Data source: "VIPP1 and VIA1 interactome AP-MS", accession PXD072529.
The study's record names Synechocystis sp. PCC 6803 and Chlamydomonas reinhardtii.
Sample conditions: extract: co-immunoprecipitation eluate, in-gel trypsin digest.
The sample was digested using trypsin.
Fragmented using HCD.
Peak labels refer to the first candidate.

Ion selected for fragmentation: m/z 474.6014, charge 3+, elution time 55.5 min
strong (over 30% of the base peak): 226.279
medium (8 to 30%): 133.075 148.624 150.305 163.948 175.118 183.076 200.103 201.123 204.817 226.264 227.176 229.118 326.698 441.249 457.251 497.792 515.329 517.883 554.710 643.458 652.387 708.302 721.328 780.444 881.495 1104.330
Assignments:
- 175.118: y_1
- 183.076: b_2-NH3
- 200.103: b_2
- 326.698: y_6²⁺
- 441.249: y_8²⁺
- 497.792: y_9²⁺
- 515.329: y_5
- 652.387: y_6
- 780.444: y_7
- 881.495: y_8
Interpretation: AQDLLTQHAGVLR
Estimated probability: 0.99
Modified residues: none
Theoretical neutral mass: 1420.7787 Da
Backbone bonds with an ion: 7 of 12
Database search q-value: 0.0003
From protein: Heterogeneous nuclear ribonucleoprotein Q acidic domain-containing protein (CHLRE_10g437450v5, A0A2K3DAA3)
Species: Chlamydomonas reinhardtii
Observed mass: 1420.782 Da